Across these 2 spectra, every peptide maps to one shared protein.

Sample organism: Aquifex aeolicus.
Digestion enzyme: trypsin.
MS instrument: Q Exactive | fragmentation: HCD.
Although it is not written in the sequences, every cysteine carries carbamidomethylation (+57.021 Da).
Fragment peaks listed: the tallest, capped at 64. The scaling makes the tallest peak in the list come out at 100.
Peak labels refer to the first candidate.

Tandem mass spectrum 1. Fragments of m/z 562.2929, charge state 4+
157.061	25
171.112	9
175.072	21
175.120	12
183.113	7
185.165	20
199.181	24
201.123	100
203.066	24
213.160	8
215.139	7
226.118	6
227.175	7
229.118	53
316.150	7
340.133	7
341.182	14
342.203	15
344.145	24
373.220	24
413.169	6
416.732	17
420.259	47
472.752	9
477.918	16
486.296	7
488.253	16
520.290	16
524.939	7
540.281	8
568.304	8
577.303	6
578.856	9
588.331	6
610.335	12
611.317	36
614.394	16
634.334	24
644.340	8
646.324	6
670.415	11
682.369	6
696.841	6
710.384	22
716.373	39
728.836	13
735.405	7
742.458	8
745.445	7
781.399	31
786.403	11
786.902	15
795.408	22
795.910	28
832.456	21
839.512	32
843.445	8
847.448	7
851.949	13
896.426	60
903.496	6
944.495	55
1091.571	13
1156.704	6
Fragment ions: y1 +R at 175.120 | y4 +TTY at 540.281 | y5 +A at 611.317 | y6 +V at 710.384 | y7 +H at 847.448 | y8 +P at 944.495 | y8 2+ at 472.752 | y9 +F at 1091.571 | y10 2+ +K at 610.335 | y12 2+ +PD at 716.373 | y12 3+ at 477.918 | y14 2+ +GT at 795.408 | y15 2+ +L at 851.949 | y15 3+ at 568.304 | y17 3+ +DL at 644.340 | b2 +SD at 203.066 | b3 +L at 316.150 | y14-H2O 2+ at 786.403 | y14-NH3 2+ at 786.902 | y15-NH3 2+ at 843.445 | b4-H2O at 413.169 | a2 at 175.072 | PDK internal at 341.182 | LDL internal at 342.203 | PDKF internal at 488.253 | y14 2+ 13C at 795.910
Putative IDs:
- SDLDLLGTPDKFPHVATTYR (confident)
Apparently also in the isolation window: DLDFNFPTR/2 at m/z 562.77, with b2 at 229.118 | b3 at 344.145 | y3 at 373.220 | y4 at 520.290 | y5 at 634.334 | y6 at 781.399 | y7 at 896.426

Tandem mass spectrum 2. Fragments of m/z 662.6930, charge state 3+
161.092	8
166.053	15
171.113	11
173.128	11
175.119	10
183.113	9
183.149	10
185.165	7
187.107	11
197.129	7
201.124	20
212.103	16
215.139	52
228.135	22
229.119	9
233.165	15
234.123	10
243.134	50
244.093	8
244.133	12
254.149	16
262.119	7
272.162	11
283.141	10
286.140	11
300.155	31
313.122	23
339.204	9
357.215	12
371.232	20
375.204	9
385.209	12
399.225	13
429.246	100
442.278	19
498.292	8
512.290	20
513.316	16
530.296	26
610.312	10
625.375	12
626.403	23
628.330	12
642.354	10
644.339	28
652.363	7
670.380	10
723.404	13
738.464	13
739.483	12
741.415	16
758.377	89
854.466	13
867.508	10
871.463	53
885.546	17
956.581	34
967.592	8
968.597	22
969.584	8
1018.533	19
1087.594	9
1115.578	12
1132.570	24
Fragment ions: y4 at 429.246 | y5 +T at 530.296 | y6 +N at 644.339 | y7 +N at 758.377 | y8 +L at 871.463 | y9 +F at 1018.533 | y10 +N at 1132.570 | b2 +IE at 243.134 | b3 +G at 300.155 | b4 +V at 399.225 | b5 +V at 498.292 | b7 +TA at 670.380 | b8 +A at 741.415 | y2-NH3 at 201.124 | y5-H2O at 512.290 | b7-H2O at 652.363 | b8-H2O at 723.404 | a2 at 215.139 | a3 at 272.162 | a4 at 371.232 | PN internal at 212.103 | LN internal at 228.135 | NF-CO internal at 234.123 | NF internal at 262.119 | PNA internal at 283.141 | EGV internal at 286.140 | GVVT internal at 357.215 | LNF internal at 375.204 | EGVV internal at 385.209
Putative IDs:
- IEGVVTAALNFLNNTPNAK (confident)

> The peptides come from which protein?
Formate dehydrogenase alpha subunit (fdoG, O67146).

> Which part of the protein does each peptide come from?
IEGVVTAALNFLNNTPNAK (554-572), SDLDLLGTPDKFPHVATTYR (876-895).

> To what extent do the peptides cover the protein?
4% of the protein: 39 of 1015 residues.